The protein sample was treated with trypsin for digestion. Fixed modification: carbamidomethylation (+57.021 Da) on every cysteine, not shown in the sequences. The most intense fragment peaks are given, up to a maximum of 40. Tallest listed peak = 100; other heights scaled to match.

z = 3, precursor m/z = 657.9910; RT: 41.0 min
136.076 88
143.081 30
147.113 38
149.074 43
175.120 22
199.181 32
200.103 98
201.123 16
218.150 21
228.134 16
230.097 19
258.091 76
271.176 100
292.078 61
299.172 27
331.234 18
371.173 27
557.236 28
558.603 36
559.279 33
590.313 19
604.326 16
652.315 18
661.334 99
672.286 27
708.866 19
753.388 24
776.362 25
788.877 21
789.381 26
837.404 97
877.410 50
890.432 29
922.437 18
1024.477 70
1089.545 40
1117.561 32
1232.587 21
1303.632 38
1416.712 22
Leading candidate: AAGVPCIADGGIHYSGDIAK - 0.99
Modified residues: only the fixed ones
Molecular formula: C85H134N24O28S
Precursor error: -0.4 ppm
Intensity explained: 65%
Cleavages seen: 14 of 19
Residues the ladder does not order: G10-I12, S15-D17
Peak annotations: 147.113 [y1], 218.150 [y2], 331.234 [y3], 590.313 [y6], 753.388 [y7], 890.432 [y8], 1117.561 [y11], 559.279 [y11++], 1232.587 [y12], 1303.632 [y13], 652.315 [y13++], 1416.712 [y14], 708.866 [y14++], 788.877 [y15++], 837.404 [y16++], 143.081 [b2], 200.103 [b3], 299.172 [b4], 201.123 [y2-NH3], 271.176 [a4], 228.134 [AGV internal], 230.097 [PC-CO internal], 258.091 [PC internal], 371.173 [PCI internal], 557.236 [PCIAD internal], 136.076 [imm. Y], 789.381 [y15++ M+1]